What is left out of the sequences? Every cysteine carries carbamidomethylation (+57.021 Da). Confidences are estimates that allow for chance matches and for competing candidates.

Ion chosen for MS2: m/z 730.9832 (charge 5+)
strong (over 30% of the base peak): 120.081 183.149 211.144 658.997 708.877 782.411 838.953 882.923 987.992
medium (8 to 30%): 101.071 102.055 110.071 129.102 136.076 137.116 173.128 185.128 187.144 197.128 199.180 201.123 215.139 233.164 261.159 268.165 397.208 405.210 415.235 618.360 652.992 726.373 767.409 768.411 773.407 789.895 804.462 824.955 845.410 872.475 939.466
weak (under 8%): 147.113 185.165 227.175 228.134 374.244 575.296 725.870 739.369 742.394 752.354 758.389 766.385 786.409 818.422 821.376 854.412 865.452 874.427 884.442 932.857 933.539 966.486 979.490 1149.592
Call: RTDEATFSKIPIGFIPLGETSSLSHTLFAESGNK [confident, 99%]
Modified residues: none
Chemical formula: C163H256N42O53
Calculated monoisotopic mass: 3649.8628 Da
Error: +4.6 ppm
Backbone bonds with an ion: 15 of 33
Protein: Acylglycerol kinase, mitochondrial (AGK, Q53H12)
Protein positions: 138-171
Organism: Homo sapiens
Observed mass: 3649.880 Da
Explained peaks: immonium F 120.081 | y19++ 987.992 | b14++ 782.411 | y19+++ 658.997 | internal-IP-CO 183.149 | y17++ 882.923 | b13++ 708.877 | b15++ 838.953 | internal-IP 211.144 | y1-H2O 129.102 | internal-TL 215.139 | y2 261.159 | internal-SL 201.123 | internal-PIG 268.165 | y18++ 939.466 | immonium E 102.055 | internal-TL-CO 187.144 | immonium H 110.071 | internal-SL-CO 173.128 | internal-TL-H2O 197.128 | y16-H2O++ 845.410 | b14-H2O++ 773.407 | y15++ 789.895 | internal-PIGF 415.235 | internal-PLGE 397.208 | y4 405.210 | y7 752.354 | b7 821.376 | y1 147.113 | y14++ 739.369 | b10++ 575.296 | b10 1149.592 | y16++ 854.412 | y9 966.486

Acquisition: Biological source: Homo sapiens. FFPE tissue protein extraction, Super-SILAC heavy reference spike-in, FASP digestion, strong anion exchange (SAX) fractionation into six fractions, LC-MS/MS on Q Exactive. The digest was prepared with trypsin. Dissociation method: HCD.